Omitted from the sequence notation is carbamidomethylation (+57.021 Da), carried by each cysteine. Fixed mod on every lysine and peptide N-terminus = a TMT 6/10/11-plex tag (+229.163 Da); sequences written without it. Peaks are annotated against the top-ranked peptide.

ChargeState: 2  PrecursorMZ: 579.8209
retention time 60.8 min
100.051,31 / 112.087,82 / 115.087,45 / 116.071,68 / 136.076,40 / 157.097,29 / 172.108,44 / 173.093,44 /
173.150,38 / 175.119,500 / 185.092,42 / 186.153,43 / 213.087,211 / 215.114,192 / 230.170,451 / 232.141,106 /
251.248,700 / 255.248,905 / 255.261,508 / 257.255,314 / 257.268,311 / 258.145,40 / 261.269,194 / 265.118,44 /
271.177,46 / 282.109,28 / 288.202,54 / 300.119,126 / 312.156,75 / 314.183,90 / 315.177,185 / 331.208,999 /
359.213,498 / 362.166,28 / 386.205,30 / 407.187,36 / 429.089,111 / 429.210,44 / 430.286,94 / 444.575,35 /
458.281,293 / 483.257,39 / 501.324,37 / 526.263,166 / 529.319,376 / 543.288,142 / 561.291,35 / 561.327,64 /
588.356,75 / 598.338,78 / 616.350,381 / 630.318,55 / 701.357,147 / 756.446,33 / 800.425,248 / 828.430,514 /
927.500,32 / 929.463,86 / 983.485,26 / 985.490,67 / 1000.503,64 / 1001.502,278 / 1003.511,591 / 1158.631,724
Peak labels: [(175.119, "y1 +R"), (232.141, "y2 +G"), (331.208, "y3 +V"), (543.288, "y5 +PD"), (630.318, "y6 +S"), (701.357, "y7 +A"), (800.425, "y8 +V"), (359.213, "b1 +E"), (458.281, "b2 +V"), (529.319, "b3 +A"), (616.350, "b4 +S"), (828.430, "b6 +PD"), (927.500, "b7 +V"), (215.114, "y2-NH3"), (314.183, "y3-NH3"), (429.210, "y4-NH3"), (526.263, "y5-NH3"), (598.338, "b4-H2O"), (430.286, "a2"), (501.324, "a3"), (588.356, "a4"), (1158.631, "p"), (157.097, "int. VG"), (185.092, "int. SP"), (213.087, "int. PD"), (258.145, "int. VAS"), (282.109, "int. SPD-H2O"), (300.119, "int. SPD"), (312.156, "int. PDV"), (112.087, "immonium R-NH3"), (230.170, "tag ion")]
Proposed peptide: EVASPDVGR [0.99]
Mods: only the fixed ones | Theoretical neutral mass: 1157.6243 Da | Error: +2.5 ppm | Bonds covered: 7 of 8 | Protein match: Flotillin (FLOT2, A0A3Q2CZG6) | Taxon: Cyprinodon variegatus | Precursor neutral mass: 1157.627 Da | Order not shown by the fragments: P5-D6

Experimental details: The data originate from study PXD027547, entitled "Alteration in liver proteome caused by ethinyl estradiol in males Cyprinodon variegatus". Organism of origin: Cyprinodon variegatus. Recorded for this sample: run type: fraction series; material: liver; sex: male; TMT mix: 5 ethinyl estradiol 100 ng/L pools and 5 solvent control (DMSO) pools; time: 7 days exposure. The digesting enzyme was trypsin. Instrument used: LTQ Orbitrap Elite.